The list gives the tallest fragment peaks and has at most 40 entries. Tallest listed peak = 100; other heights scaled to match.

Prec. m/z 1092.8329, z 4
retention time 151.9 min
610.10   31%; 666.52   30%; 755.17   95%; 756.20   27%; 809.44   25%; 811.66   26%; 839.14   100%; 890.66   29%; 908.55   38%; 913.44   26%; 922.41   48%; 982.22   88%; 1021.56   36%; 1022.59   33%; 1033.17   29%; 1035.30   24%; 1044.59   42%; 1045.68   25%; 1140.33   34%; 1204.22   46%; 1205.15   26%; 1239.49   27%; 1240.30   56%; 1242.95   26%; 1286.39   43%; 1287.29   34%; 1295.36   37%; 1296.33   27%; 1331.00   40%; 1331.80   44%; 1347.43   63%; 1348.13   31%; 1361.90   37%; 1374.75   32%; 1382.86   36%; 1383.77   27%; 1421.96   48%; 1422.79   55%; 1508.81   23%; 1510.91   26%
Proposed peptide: [+304.2071]-EQPGNTISAGQEDFPSVLLETAASLPSLSPLSAASFK[+304.2071]
Posterior probability: 0.60
Also possible: -
Precursor neutral mass: 4367.302 Da
Annotated peaks: 1508.81: y12, 755.17: y12^2, 811.66: y13^2 +L, 890.66: y15^2 +AS, 1044.59: b7, 1295.36: b22^2, 1331.00: b23^2 +A, 809.44: y5-18, 913.44: b6-18, 1286.39: b22-18^2, 1421.96: b25-18^2, 1045.68: b7 13C

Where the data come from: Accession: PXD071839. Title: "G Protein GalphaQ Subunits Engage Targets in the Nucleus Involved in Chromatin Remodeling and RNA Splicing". Origin (species): Homo sapiens. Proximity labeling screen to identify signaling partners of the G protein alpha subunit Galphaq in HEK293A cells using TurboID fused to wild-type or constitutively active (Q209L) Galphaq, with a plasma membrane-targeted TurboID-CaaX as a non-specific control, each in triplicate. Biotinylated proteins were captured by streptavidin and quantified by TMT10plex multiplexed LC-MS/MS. Sample details: strain: HEK293A; material: cells; extract: streptavidin pulldown of biotinylated proteins; multiplexed conditions: Galphaq(Q209L)-TurboID, Galphaq(wild type)-TurboID, TurboID-CaaX control. Digestion enzyme: trypsin. Fragmentation by CID; spectra measured on Orbitrap Fusion. Low-resolution MS/MS; allow 0.5 m/z on fragment masses.